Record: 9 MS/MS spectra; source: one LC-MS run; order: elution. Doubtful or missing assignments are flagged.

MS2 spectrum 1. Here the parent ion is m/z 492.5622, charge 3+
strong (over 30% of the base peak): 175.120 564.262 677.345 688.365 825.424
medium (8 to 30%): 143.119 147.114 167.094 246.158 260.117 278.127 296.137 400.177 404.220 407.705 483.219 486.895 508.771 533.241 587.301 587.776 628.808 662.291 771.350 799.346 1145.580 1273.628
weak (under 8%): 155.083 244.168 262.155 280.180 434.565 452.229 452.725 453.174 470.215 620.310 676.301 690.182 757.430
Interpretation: C[Propionamide]TKEEHLC[Carbamidomethyl]TQR
Match confidence: 0.70
Close rivals: n/a
Neutral mass: 1474.665 Da
Annotation: 175.120 = y1, 400.177 = b6^2+, 404.220 = y3, 407.705 = y6^2+, 486.895 = p-NH3^3+, 533.241 = b4, 564.262 = y4, 662.291 = b5, 677.345 = y5, 771.350 = a6, 799.346 = b6

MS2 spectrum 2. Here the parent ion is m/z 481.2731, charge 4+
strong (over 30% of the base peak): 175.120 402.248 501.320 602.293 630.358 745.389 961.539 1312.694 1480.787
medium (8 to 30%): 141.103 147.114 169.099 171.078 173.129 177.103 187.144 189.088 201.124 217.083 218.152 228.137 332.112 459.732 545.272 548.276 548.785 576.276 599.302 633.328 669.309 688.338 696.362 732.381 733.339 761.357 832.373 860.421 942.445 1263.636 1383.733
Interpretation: VTIKPAPETEK[Methyl]RPQDAK
Match confidence: 0.20
Close rivals: VTIKPAPETE[Methyl]KRPQDAK (confidence 0.05); VTIKPAPE[Methyl]TEKRPQDAK (confidence 0.05)
Neutral mass: 1921.063 Da
Annotation for the first candidate: 147.114 = y1, 173.129 = a2, 201.124 = b2, 218.152 = y2, 732.381 = y13-NH3^2+, 1312.694 = y11, 1383.733 = y12, 1480.787 = y13

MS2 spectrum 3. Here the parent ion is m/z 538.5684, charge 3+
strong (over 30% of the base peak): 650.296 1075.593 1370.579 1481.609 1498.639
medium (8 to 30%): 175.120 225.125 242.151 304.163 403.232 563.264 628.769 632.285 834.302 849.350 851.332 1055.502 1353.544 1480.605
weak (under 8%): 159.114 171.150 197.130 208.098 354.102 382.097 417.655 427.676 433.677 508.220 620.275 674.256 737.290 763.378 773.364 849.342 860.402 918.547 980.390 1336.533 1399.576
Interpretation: LQNNENNISC[Carbamidomethyl]VER, carrying an aluminium ion in place of three protons (+23.958 Da) at an undetermined site
Match confidence: 0.90
Close rivals: n/a
Neutral mass: 1612.683 Da
Annotation: 175.120 = y1, 225.125 = b2-NH3, 242.151 = b2, 304.163 = y2, 382.097 = int. NNE[Cation:Al], 403.232 = y3, 563.264 = y4, 632.285 = y5-H2O, 650.296 = y5, 737.290 = b6, 763.378 = y6, 834.302 = b7-NH3, 851.332 = b7, 860.402 = y7-NH3

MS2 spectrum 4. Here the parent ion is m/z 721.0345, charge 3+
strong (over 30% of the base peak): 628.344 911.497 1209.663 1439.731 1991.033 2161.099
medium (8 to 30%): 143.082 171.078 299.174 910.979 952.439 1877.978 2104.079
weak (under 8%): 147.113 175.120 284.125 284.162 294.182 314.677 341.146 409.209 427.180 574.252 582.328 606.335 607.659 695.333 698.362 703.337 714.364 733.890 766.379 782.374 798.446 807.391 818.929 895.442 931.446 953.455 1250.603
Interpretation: GP[Oxidation]P[Oxidation]GPSGLAGEP[Oxidation]GKP[Oxidation]GIP[Oxidation]GLP[Oxidation]GR
Match confidence: 0.75
Close rivals: n/a
Neutral mass: 2160.082 Da
Annotation: 143.082 = a2, 171.078 = b2, 175.120 = y1, 284.125 = b3, 284.162 = int. P[Oxidation]GI, 299.174 = int. P[Oxidation]GK, 314.677 = y6^2+, 341.146 = b4, 582.328 = int. P[Oxidation]GKP[Oxidation]GI, 628.344 = y6, 695.333 = b8, 698.362 = y14^2+, 733.890 = y15^2+, 766.379 = b9, 798.446 = y8, 818.929 = y17^2+, 910.979 = y19^2+, 911.497 = y9, 952.439 = b11, 1209.663 = y12, 1250.603 = b14, 1877.978 = y20, 1991.033 = y21, 2104.079 = y22, 2161.099 = p

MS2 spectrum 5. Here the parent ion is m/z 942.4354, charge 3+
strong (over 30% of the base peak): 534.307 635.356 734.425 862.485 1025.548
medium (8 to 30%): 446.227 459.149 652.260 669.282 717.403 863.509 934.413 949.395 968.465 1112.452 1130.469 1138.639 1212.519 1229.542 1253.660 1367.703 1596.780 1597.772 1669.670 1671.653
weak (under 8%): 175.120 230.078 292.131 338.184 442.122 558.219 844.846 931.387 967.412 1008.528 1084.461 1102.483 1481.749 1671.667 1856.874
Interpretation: QATAHC[Carbamidomethyl]PNSYVN[Deamidated]NNDIYQVTPVYR
Match confidence: 0.70
Close rivals: QATAHC[Carbamidomethyl]PNSYVNN[Deamidated]NDIYQVTPVYR (confidence 0.25)
Neutral mass: 2824.284 Da
Annotation for the first candidate: 175.120 = y1, 230.078 = int. N[Deamidated]N, 292.131 = int. YQ, 338.184 = y2, 459.149 = int. N[Deamidated]NND, 534.307 = y4, 635.356 = y5, 652.260 = b6-NH3, 669.282 = b6, 717.403 = y6-NH3, 734.425 = y6, 862.485 = y7, 949.395 = b9-H2O, 967.412 = b9, 1008.528 = y8-NH3, 1025.548 = y8, 1102.483 = a10, 1130.469 = b10, 1138.639 = y9, 1212.519 = b11-NH3, 1229.542 = b11, 1253.660 = y10, 1367.703 = y11, 1481.749 = y12, 1596.780 = y13, 1597.772 = y13 isotope, 1669.670 = b15-H2O

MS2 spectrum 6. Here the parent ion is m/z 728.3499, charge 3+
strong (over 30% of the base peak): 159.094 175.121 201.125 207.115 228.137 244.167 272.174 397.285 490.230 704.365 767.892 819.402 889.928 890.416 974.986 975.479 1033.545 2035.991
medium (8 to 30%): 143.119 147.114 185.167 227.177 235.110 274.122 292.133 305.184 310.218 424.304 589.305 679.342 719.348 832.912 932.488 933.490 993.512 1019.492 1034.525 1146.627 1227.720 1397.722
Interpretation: FSGIDEHGH[Carbamidomethyl]LTIDTELEGR
Match confidence: 0.35
Close rivals: n/a
Neutral mass: 2182.028 Da
Annotation: 175.121 = y1, 207.115 = a2, 235.110 = b2, 274.122 = b3-H2O, 292.133 = b3, 704.365 = y6, 767.892 = y13^2+, 889.928 = y15^2+, 932.488 = y8, 974.986 = y17^2+, 975.479 = y17^2+ isotope, 1397.722 = y12, 2035.991 = y18

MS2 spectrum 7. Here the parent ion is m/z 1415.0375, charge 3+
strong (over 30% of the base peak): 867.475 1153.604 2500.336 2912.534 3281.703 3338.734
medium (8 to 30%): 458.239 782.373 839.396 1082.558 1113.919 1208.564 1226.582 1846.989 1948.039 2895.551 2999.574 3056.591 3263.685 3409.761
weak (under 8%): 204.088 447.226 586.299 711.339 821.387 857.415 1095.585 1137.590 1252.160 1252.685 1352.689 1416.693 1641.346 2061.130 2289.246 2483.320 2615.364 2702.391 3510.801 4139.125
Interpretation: none found
Neutral mass: 4242.091 Da

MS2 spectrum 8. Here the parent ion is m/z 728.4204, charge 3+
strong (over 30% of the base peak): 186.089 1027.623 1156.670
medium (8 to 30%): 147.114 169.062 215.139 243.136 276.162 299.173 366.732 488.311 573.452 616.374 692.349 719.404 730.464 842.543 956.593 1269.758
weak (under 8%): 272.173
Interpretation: KVSQERGQLEANLLQVLEK selected as M+1
Match confidence: 0.90
Close rivals: n/a
Formula: C94H164N28O31 | Explained intensity: 88% | Backbone bonds with an ion: 9 of 18 | Neutral mass: 2182.239 Da (M+1 peak)
Annotation: 147.114 = y1, 186.089 = int. GQ, 215.139 = int. LE-CO, 243.136 = int. LE, 276.162 = y2, 299.173 = int. GQL, 488.311 = y4, 616.374 = y5, 719.404 = y13-NH3^2+, 842.543 = y7, 956.593 = y8, 1027.623 = y9, 1156.670 = y10, 1269.758 = y11

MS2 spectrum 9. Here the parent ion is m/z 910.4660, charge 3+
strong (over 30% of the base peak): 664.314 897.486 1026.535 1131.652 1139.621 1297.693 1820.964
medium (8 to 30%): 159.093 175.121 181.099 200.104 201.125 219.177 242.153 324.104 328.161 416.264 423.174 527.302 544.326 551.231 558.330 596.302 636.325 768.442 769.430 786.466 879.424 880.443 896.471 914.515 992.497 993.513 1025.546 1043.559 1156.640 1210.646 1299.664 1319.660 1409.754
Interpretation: no peptide assigned
Neutral mass: 2728.376 Da

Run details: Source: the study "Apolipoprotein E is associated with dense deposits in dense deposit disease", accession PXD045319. The sample analysed here came from Homo sapiens. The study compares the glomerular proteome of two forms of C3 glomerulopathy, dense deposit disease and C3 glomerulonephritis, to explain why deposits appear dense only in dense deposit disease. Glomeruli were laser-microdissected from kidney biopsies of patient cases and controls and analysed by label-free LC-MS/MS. The protease used was trypsin.